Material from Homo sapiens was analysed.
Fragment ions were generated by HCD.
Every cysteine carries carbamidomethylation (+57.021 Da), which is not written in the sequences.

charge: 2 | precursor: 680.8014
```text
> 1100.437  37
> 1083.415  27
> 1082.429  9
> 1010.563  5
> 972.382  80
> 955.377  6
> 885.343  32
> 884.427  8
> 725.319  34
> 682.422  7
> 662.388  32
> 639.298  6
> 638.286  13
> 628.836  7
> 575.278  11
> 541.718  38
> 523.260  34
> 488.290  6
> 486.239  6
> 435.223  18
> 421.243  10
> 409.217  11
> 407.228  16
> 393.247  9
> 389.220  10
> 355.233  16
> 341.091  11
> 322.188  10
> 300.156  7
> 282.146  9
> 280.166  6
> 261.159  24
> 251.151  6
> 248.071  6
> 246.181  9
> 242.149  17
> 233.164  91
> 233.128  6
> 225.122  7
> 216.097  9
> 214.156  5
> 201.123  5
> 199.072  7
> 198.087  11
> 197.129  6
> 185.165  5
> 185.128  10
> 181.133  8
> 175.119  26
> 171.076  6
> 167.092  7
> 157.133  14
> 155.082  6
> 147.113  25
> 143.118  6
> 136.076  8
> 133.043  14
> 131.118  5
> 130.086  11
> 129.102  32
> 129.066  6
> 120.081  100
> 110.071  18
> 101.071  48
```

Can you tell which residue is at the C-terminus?
Residue: arginine (R).

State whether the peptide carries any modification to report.
No modifications to list.

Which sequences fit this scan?
FLQSCSDNSFR
Estimated probability: 99%

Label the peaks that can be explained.
101.071,immonium Q
120.081,immonium F
133.043,immonium C(cam)
175.119,y1
198.087,int(QS-H2O)
214.156,int(LQ-CO)
216.097,int(QS)
233.164,a2
242.149,int(LQ)
248.071,int(SC)
261.159,b2
322.188,y2
389.220,b3
409.217,y3
523.260,y4
541.718,y9-H2O++
638.286,y5
725.319,y6
885.343,y7
972.382,y8
1082.429,y9-H2O
1083.415,y9-NH3
1100.437,y9